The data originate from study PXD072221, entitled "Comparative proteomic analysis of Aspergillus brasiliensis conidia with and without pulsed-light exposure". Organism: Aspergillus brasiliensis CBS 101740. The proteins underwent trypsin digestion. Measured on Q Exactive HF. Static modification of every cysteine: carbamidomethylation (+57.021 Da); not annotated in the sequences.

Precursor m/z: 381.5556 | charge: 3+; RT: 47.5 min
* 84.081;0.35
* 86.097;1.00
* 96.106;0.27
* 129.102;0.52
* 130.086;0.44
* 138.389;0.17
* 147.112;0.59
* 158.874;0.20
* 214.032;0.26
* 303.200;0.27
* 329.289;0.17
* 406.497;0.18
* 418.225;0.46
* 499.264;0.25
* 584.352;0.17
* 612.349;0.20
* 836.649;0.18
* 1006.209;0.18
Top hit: NIRDILDGVK
P(correct): 0.99
Could also be: none
Modified residues: none
Calculated monoisotopic mass: 1141.6455 Da
Explained intensity: 73%
Bond coverage: 5 of 9
Protein match: 26S proteasome regulatory subunit RPN2 (ASPBRDRAFT_605661, A0A1L9UHK3)
Order not shown by the fragments: N1-D4, G8-V9
Ion assignments:
86.097: imm. L/I
147.112: y1
129.102: y1-H2O
418.225: y4
130.086: y1-NH3
84.081: imm. K-NH3
303.200: y3
499.264: b4
612.349: b5
584.352: a5